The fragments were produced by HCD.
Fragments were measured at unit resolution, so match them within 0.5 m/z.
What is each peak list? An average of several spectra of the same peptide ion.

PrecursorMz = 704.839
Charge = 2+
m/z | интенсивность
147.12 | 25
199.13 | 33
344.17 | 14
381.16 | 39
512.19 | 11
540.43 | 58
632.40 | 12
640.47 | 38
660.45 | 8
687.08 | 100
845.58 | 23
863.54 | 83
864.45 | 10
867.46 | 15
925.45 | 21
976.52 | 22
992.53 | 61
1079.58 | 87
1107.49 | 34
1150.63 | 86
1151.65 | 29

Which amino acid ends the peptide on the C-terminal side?
K, lysine.

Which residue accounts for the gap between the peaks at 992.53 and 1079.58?
The residue mass of serine (S) is 87.03, which matches the gap of 87.05.

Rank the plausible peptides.
EEASEEIHSLHK [very strong, 99%]

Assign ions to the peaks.
mz,ion
147.12,y1
540.43,y9^2+
640.47,y11^2+
845.58,y7-H2O
863.54,y7
864.45,y7 M+1
925.45,b8
992.53,y8
1079.58,y9
1107.49,b10-H2O
1150.63,y10
1151.65,y10 M+1

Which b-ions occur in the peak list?
b8.

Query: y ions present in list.
y1, y7, y8, y9, y10 and y11.

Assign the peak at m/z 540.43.
At m/z 540.43: y9^2+, corresponding to the last 9 residues (SEEIHSLHK), charge 2+.